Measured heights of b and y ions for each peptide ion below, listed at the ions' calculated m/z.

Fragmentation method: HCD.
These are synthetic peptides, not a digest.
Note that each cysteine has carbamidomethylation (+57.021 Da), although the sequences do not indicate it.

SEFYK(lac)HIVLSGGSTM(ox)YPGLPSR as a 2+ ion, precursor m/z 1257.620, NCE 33
175.119 19 y1+
217.082 37 b2+
359.204 42 y3+
364.150 66 b3+
472.288 5 y4+
527.214 17 b4+
626.362 51 y6+
727.330 26 b5+
789.425 13 y7+
864.389 100 b6+
977.473 45 b7+
1076.541 23 b8+
1189.625 7 b9+
1238.583 9 y12+
1325.615 20 y13+
1438.699 11 y14+
1537.768 8 y15+

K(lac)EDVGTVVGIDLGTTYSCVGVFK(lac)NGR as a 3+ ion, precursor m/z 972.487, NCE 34
175.119 23 y1+
232.140 8 y2+
330.166 12 b2+
346.183 21 y3+
347.188 4 y5++
401.203 3 b7++
445.193 32 b3+
450.737 5 b8++
479.248 4 b9++
535.790 3 b10++
544.261 13 b4+
546.299 22 y4+
601.283 4 b5+
693.368 64 y5+
702.330 12 b6+
792.436 17 y6+
801.399 22 b7+
849.458 100 y7+
900.467 14 b8+
948.526 26 y8+
957.489 8 b9+
1070.573 4 b10+
1185.600 9 b11+
1617.769 6 y14+

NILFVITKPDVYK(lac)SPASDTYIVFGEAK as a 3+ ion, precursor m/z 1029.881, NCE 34
147.113 12 y1+
218.150 25 y2+
228.134 100 b2+
341.218 86 b3+
404.214 28 y4+
488.287 41 b4+
551.282 51 y5+
571.334 4 b10++
587.355 28 b5+
650.351 43 y6+
699.351 12 y13++
700.439 8 b6+
742.867 4 y14++
763.435 22 y7+
801.487 6 b7+
926.498 11 y8+
1027.546 17 y9+
1031.049 15 b18++
1080.031 4 y19++
1141.662 3 b10+
1142.573 14 y10+
1144.078 4 y20++
1229.605 34 y11+
1240.730 8 b11+
1300.642 20 y12+
1397.695 67 y13+
1403.793 7 b12+
1484.727 39 y14+
1684.843 6 y15+
1690.941 3 b14+
1847.906 6 y16+

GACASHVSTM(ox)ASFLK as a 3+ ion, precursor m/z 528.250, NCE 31
129.066 67 b2+
147.113 100 y1+
204.136 46 y3++
260.197 36 y2+
283.171 1 y5++
289.096 9 b3+
356.689 2 y6++
360.134 2 b4+
407.265 9 y3+
494.297 9 y4+
565.334 8 y5+
584.225 2 b6+
612.308 11 y11++
647.827 19 y12++
712.370 8 y6+
718.818 2 b14++
813.417 12 y7+
871.373 3 b9+
900.450 27 y8+
999.518 1 y9+
1018.408 4 b10+
1176.477 1 b12+